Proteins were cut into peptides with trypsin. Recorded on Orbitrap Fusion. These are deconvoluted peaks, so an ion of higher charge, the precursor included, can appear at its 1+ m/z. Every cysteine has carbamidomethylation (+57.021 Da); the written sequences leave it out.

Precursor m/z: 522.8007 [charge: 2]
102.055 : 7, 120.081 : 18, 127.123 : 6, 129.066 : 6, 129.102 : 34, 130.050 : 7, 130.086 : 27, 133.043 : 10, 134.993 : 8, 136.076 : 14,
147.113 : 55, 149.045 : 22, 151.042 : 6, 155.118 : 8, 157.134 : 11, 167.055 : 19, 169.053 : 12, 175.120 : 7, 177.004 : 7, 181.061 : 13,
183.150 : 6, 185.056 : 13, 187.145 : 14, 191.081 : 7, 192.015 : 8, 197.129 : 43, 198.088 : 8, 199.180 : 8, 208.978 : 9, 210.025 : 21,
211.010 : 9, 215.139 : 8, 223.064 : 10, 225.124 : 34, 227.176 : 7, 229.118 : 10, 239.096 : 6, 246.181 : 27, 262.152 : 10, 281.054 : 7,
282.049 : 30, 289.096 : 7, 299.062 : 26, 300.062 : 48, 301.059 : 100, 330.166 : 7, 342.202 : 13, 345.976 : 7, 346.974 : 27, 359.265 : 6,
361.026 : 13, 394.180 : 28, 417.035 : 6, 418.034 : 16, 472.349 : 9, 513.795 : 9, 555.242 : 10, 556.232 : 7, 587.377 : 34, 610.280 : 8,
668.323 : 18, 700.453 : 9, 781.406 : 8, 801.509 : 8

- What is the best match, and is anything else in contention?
  1) QDTIDLLVK 99%

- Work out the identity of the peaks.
  y1-H2O (129.102); y1-NH3 (130.086); y1 (147.113); y2 (246.181); int(DTI) (330.166); int(IDL) (342.202); y3 (359.265); y4 (472.349); precursor-H2O^2+ (513.795); b5-H2O (555.242); y5 (587.377); b6-H2O (668.323); b7-H2O (781.406); y7 (801.509)